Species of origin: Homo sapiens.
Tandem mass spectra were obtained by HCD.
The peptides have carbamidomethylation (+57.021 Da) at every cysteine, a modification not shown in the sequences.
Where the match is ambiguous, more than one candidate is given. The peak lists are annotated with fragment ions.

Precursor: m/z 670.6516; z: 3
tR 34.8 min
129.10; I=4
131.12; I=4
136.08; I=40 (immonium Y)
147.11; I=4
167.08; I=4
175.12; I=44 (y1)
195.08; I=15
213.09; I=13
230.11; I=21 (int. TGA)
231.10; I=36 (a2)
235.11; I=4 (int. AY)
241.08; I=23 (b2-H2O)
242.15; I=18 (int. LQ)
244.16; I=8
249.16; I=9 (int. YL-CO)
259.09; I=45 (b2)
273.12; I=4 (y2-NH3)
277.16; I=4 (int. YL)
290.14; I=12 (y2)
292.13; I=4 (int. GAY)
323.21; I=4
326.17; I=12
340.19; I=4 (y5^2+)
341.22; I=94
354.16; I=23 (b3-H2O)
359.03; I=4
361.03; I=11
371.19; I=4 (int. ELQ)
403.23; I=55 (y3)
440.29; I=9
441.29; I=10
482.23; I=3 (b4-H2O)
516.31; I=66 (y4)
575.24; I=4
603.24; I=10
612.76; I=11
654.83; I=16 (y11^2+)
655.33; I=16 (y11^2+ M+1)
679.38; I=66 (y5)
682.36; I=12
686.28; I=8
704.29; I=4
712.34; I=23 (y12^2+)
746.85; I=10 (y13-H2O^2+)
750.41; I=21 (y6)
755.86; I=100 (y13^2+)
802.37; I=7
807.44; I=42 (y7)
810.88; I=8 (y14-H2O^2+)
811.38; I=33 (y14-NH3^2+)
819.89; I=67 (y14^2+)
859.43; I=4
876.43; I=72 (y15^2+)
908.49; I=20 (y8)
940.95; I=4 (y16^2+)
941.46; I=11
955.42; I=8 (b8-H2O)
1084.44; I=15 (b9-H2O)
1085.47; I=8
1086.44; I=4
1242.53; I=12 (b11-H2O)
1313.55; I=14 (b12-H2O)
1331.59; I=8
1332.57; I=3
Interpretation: EELQSDRDETGAYLIDR (99%)
Modified residues: none; Elemental formula: C83H132N24O34; Matched intensity: 77%; Protein: BTB/POZ domain-containing protein KCTD17 (KCTD17, Q8N5Z5); Position in protein: 57-73